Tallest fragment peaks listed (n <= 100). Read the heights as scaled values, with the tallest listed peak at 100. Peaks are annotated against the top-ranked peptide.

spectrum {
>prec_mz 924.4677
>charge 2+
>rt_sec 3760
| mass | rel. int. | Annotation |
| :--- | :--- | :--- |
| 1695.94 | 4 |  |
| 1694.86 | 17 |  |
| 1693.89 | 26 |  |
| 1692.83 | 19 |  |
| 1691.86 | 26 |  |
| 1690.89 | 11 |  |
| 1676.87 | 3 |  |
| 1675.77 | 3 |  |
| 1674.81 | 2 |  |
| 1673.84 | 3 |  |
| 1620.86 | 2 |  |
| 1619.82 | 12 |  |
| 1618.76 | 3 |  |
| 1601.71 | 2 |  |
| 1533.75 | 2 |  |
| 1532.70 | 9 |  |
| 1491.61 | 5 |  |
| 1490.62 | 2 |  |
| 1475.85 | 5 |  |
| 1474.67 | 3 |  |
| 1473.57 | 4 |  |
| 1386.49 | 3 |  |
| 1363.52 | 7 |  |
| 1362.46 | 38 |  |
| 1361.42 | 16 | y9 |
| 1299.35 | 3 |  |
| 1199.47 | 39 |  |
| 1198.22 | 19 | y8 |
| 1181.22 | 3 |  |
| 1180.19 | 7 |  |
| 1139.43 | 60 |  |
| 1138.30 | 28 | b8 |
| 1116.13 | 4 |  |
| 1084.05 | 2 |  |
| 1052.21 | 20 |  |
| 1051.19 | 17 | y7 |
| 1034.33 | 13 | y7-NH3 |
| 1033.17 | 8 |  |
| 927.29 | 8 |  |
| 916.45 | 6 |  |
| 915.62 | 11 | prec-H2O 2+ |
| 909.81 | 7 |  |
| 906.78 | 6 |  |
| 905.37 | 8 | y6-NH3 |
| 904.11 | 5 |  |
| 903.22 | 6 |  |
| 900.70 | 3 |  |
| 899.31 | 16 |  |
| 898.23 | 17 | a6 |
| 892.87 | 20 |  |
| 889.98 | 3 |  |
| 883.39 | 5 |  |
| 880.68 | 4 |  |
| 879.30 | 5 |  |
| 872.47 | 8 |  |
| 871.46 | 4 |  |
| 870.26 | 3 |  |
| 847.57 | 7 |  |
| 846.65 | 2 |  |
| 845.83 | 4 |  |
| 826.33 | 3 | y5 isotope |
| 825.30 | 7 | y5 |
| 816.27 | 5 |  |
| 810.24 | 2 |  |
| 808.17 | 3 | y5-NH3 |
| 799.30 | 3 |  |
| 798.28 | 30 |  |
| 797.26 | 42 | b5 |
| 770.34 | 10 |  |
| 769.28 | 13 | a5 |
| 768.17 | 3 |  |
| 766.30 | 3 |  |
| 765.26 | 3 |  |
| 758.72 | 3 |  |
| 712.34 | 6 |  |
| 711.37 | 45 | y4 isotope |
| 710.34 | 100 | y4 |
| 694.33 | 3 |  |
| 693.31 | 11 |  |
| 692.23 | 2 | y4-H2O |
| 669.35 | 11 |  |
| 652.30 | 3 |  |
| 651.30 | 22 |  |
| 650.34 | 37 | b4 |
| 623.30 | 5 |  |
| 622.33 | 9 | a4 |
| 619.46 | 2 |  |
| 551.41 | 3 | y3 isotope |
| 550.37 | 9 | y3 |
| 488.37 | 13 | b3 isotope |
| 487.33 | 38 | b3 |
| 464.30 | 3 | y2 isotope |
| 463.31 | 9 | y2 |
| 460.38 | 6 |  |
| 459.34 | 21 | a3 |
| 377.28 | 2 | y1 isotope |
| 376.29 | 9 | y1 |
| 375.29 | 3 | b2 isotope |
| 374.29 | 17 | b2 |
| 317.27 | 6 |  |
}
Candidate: (tmt)-SGIYFEPDC(cam)SSK(tmt), probability 99%
Formula: C76[13C]8H128N16[15N]2O26S
Monoisotopic mass: 1846.9177 Da
Precursor mass error: +1.7 ppm
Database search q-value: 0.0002
Protein match: Cathepsin L2 (CTSV, O60911)
Organism: Homo sapiens
Residues the ladder does not order: S1-G2, E6-P7

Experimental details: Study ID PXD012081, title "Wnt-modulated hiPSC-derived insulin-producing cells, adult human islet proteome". Taxonomy: Homo sapiens. Sample conditions: run type: fraction series; material: hiPSC-derived pancreatic endocrine cells and adult pancreatic islets (mixed in TMT pool); extract: basic pH reversed-phase peptide fraction. The enzyme used for digestion was trypsin. The instrument in this experiment was Orbitrap Fusion; ions were fragmented by CID. Low-resolution MS/MS; allow 0.5 m/z on fragment masses.